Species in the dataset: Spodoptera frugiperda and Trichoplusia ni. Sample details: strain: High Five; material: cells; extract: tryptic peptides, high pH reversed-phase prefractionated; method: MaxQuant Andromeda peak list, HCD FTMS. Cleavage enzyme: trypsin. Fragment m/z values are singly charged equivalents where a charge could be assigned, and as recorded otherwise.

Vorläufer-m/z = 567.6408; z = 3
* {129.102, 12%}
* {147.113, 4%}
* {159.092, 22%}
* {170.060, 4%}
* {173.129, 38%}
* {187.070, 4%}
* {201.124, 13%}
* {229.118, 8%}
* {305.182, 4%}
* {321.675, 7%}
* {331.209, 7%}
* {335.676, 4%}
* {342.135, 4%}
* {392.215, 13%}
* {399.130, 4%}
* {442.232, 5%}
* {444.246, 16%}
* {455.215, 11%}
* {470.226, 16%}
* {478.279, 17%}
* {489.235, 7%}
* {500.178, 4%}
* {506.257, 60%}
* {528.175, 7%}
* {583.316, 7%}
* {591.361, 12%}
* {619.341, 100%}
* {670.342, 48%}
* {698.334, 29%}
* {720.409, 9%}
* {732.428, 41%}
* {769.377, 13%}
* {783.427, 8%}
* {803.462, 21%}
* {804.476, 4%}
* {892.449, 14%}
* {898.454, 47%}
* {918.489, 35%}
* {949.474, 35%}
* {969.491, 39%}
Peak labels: [(147.11, "y1"), (305.18, "y3"), (392.22, "y4"), (506.26, "y5"), (619.34, "y6"), (732.43, "y7"), (803.46, "y8"), (918.49, "y9"), (201.12, "b2"), (444.25, "b4"), (670.34, "b6"), (335.68, "b6^2+"), (783.43, "b7"), (898.45, "b8"), (969.49, "b9"), (129.10, "y1-18"), (489.24, "y5-17"), (173.13, "a2"), (187.07, "int N(+0.98)A"), (229.12, "int LN(+0.98)"), (455.22, "int DPEL"), (470.23, "int KDPE")]
Sequence: SIKDPELN(+0.98)ALLNSSAK, very high
Elemental formula: C73H125N19O27
Calculated mass: 1699.8992 Da
Mass error: +0.8 ppm
Neutral mass: 1699.901 Da